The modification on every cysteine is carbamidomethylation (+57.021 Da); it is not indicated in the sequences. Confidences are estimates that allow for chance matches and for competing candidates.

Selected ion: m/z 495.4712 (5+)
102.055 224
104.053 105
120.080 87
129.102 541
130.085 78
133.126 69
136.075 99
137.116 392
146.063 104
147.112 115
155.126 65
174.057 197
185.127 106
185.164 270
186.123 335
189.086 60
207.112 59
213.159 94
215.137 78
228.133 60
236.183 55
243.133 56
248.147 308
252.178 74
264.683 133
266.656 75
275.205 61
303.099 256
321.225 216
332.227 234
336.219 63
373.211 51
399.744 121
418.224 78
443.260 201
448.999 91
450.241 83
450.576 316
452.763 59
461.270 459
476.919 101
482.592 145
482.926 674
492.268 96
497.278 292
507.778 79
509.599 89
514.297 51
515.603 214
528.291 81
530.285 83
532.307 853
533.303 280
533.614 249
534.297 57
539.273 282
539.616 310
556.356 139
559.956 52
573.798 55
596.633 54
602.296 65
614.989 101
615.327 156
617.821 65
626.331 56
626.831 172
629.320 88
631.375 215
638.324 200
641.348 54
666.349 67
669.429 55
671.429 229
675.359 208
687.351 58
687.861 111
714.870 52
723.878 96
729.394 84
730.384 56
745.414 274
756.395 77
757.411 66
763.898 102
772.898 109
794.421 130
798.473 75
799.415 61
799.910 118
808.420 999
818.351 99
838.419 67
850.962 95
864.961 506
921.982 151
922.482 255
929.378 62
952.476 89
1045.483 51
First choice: KRATVLESEGTRESAINVAEGKK (confidence 0.99)
Molecular formula: C103H181N33O37
Mass error: -4.0 ppm
Backbone bonds with an ion: 15 of 22
Source protein: Stomatin-like protein 2, mitochondrial (STOML2, Q9UJZ1)
Protein positions: 200-222
Organism: Homo sapiens
Precursor neutral mass: 2472.320 Da
Order not fixed by the main ion series: K1-V5, G10-E13
Fragment ions:
102.055	imm(E)
129.102	y1-H2O+
130.085	y1-NH3+
147.112	y1+
186.123	b5+++
266.656	y5++
275.205	y2+
332.227	y3+
373.211	y7++
399.744	b7++
443.260	b8++
461.270	y4+
507.778	b9++
514.297	y5-H2O+
515.603	b14+++
530.285	y15+++
532.307	y5+
539.273	b15+++
556.356	b5+
602.296	y17+++
614.989	b17+++
615.327	b17+++ isotope
631.375	y6+
669.429	b6+
729.394	b13++
730.384	y14++
745.414	y7+
763.898	b14-H2O++
772.898	b14++
798.473	b7+
799.415	b15-H2O++
799.910	b15-NH3++
808.420	b15++
838.419	y16++
864.961	b16++
921.982	b17++
922.482	b17++ isotope

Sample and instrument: Sample species: Homo sapiens. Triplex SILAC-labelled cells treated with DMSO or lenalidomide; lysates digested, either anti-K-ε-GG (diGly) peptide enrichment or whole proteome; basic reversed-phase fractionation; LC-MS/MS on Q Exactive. Recorded for this sample: extract: whole proteome; method: triplex SILAC (light/medium/heavy), basic reversed-phase fractionation, Q Exactive; silac mix: light lenalidomide 1 uM, medium lenalidomide 10 uM, heavy DMSO; fraction: 19. Peptides were generated by digestion with trypsin. Fragmentation used: HCD.